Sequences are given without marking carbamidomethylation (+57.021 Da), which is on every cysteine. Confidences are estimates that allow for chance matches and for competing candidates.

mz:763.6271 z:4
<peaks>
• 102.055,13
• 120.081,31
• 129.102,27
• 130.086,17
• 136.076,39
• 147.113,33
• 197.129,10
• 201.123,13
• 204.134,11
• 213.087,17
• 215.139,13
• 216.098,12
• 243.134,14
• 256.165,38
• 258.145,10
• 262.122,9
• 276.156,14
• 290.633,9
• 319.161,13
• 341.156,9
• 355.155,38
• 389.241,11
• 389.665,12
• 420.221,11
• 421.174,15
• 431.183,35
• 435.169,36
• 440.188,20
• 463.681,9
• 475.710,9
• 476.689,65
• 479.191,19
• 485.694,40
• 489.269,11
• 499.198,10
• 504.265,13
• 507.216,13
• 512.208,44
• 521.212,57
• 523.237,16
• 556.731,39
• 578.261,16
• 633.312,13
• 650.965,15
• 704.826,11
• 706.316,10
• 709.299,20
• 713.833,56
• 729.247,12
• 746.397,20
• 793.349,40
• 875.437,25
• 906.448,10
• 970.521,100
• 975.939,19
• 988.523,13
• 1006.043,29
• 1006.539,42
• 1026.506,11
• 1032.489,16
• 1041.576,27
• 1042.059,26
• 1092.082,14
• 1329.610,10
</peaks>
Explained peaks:
  102.055 imm(E)
  129.102 y(1)-H2O
  130.086 y(1)-NH3
  147.113 y(1)
  215.139 internal-IE-CO
  216.098 internal-TN
  243.134 internal-IE
  258.145 y(2)-H2O
  262.122 b(4)^2+
  276.156 y(2)
  290.633 b(5)^2+
  355.155 b(6)^2+
  389.241 y(3)
  435.169 b(7)^2+
  476.689 b(8)-H2O^2+
  485.694 b(8)^2+
  504.265 y(4)
  512.208 b(9)-H2O^2+
  521.212 b(9)^2+
  523.237 b(4)
  556.731 b(10)^2+
  633.312 y(5)
  650.965 b(17)^3+
  709.299 b(6)
  746.397 y(6)
  875.437 y(7)
  970.521 y(16)^2+
  975.939 b(17)^2+
  988.523 y(8)
  1006.043 y(17)^2+
  1006.539 y(17)^2+ M+1
  1032.489 b(18)^2+
  1092.082 y(19)^2+
Candidate sequences:
* RNHDGECTAAPTNRQIEILELEDLEK | 99%
Mods: only the fixed ones | Chemical formula: C126H207N39O47S | Mass error: +2.2 ppm | Protein: Nuclear pore complex protein Nup160 (NUP160, Q12769) | Location: 1160-1185 | Observed mass: 3050.479 Da | Order not shown by the fragments: R1-D4, P11-E17

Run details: The sample derives from Homo sapiens. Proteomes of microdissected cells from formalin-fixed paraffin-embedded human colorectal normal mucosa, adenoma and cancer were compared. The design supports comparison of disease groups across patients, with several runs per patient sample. Recorded for this sample: material: colorectal tissue, microdissected cells (FFPE); clinical group: adenoma. Protease for the digest: trypsin. Fragmentation by HCD.